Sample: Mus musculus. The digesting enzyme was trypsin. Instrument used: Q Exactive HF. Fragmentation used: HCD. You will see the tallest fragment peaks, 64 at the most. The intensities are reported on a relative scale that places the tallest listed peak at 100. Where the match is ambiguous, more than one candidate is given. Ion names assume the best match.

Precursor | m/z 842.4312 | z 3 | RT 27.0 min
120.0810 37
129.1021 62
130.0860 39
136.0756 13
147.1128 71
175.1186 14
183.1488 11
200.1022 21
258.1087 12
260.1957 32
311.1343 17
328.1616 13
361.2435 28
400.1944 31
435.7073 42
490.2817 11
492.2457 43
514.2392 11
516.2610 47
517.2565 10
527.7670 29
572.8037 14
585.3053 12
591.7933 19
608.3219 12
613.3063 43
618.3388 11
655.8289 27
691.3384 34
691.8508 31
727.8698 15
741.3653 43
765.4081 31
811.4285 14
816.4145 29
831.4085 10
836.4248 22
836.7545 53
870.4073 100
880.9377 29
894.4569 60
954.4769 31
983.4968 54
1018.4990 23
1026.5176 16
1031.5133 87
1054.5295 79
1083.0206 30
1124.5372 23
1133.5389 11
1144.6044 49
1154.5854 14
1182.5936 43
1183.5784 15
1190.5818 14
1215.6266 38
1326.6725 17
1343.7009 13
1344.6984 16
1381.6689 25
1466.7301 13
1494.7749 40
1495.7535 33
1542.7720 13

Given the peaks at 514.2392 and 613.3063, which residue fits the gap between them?
Measured gap 99.0671 versus residue mass 99.0684: a match to valine (V).

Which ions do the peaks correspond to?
{"y1": 147.1128, "y2": 260.1957, "y3": 361.2435, "y4": 490.2817, "y5": 618.3388, "y6": 765.4081, "y7": 894.4569, "y8": 1031.5133, "y8(2+)": 516.2610, "y9": 1144.6044, "y9(2+)": 572.8037, "y10": 1215.6266, "y10(2+)": 608.3219, "y11": 1343.7009, "y13": 1542.7720, "b3": 400.1944, "b4": 514.2392, "b5": 613.3063, "b6": 741.3653, "b7": 870.4073, "b7(2+)": 435.7073, "b8": 983.4968, "b8(2+)": 492.2457, "b9": 1054.5295, "b9(2+)": 527.7670, "b10": 1182.5936, "b10(2+)": 591.7933, "b11(2+)": 655.8289, "b12": 1381.6689, "b12(2+)": 691.3384, "b13": 1494.7749, "b14(2+)": 816.4145, "b15(2+)": 880.9377, "b16(2+)": 954.4769, "b17(2+)": 1018.4990, "b18(2+)": 1083.0206, "b19(2+)": 1133.5389, "y1-18": 129.1021, "y1-17": 130.0860, "y11-17": 1326.6725, "y12-17(2+)": 727.8698, "b19-18(2+)": 1124.5372, "a10": 1154.5854, "precursor-18(3+)": 836.4248, "precursor-17(3+)": 836.7545, "int AQ": 200.1022, "int QE": 258.1087, "int AQQ": 328.1616, "immonium F": 120.0810, "y11 iso1": 1344.6984}

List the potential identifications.
RQDNVQELAQQAIHEFQETLK
Reliability: near certain, 99%
Alternatives: none

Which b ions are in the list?
b3, b4, b5, b6, b7, b8, b9, b10, b11, b12, b13, b14, b15, b16, b17, b18 and b19.

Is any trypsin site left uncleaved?
1 in total, after R1.

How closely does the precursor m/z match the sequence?
m/z (calc) = 842.4296; error = +1.9 ppm.